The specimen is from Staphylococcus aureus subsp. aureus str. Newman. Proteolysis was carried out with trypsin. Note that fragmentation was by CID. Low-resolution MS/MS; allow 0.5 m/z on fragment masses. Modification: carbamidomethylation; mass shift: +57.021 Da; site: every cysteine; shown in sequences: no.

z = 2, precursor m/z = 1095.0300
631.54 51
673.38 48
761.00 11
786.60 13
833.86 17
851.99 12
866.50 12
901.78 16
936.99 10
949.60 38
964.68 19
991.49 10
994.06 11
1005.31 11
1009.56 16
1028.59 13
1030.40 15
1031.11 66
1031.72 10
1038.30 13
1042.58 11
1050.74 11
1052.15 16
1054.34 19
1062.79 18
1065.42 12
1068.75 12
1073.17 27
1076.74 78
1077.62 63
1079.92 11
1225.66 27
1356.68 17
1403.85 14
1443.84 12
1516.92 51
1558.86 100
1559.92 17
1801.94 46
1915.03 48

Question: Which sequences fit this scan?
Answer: TREGNDLYFEMSDSGVIKK
Reliability: 0.99

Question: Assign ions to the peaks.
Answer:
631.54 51 y6
673.38 48 b6
761.00 11 none
786.60 13 b7
833.86 17 none
851.99 12 b15++
866.50 12 none
901.78 16 none
936.99 10 none
949.60 38 b8
964.68 19 y9
991.49 10 none
994.06 11 none
1005.31 11 none
1009.56 16 none
1028.59 13 none
1030.40 15 none
1031.11 66 none
1031.72 10 none
1038.30 13 none
1042.58 11 none
1050.74 11 none
1052.15 16 none
1054.34 19 none
1062.79 18 none
1065.42 12 none
1068.75 12 none
1073.17 27 none
1076.74 78 none
1077.62 63 none
1079.92 11 none
1225.66 27 b10
1356.68 17 b11
1403.85 14 y12
1443.84 12 b12
1516.92 51 y13
1558.86 100 b13
1559.92 17 b13 M+1
1801.94 46 b16
1915.03 48 b17